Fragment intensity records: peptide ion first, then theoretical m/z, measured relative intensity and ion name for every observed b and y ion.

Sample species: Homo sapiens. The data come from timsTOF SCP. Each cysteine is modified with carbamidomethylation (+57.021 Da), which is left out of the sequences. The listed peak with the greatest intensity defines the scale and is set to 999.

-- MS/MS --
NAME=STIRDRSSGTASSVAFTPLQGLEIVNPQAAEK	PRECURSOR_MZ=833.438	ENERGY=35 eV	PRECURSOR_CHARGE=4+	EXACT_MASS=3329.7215
m/z;Rel. Int.;label
347.193;250;y3
418.230;616;y4
546.288;441;y5
549.793;473;y10++
643.341;642;y6
703.355;464;b14++
738.874;473;b15++
757.384;375;y7
803.944;620;y15++
812.408;504;b16++
856.452;294;y8
862.932;437;b17++
968.000;999;b19++
969.536;317;y9
1032.029;334;b20++
1061.533;392;b10
1098.579;210;y10
1181.604;718;b23++
1268.684;147;y12

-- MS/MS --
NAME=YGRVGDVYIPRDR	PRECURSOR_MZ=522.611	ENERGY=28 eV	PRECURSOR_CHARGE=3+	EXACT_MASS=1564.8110
m/z;Rel. Int.;label
410.227;759;y6++
459.761;859;y7++
517.275;883;y8++
543.300;511;y4
545.786;999;y9++
595.320;805;y10++
638.844;681;b11++
648.310;558;b6
656.384;681;y5
696.357;875;b12++
747.378;496;b7
910.442;85;b8
1033.542;380;y8

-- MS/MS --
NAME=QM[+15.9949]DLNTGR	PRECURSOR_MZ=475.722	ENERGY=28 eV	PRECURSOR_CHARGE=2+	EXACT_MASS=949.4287
m/z;Rel. Int.;label
333.188;999;y3
447.231;137;y4
560.315;957;y5
675.342;820;y6
822.377;452;y7

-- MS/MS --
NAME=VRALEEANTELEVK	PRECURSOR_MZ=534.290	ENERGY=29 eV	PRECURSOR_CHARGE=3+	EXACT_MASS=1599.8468
m/z;Rel. Int.;label
256.177;378;b2
327.214;500;b3
349.695;999;b6++
359.703;779;y6++
375.224;627;y3
385.214;597;b7++
440.298;932;b4
488.308;487;y4
492.759;396;b9++
569.341;798;b5
617.350;658;y5
698.383;426;b6
718.398;311;y6
751.396;262;y13++
769.420;518;b7
832.441;688;y7
883.463;317;b8
903.478;329;y8
1032.521;579;y9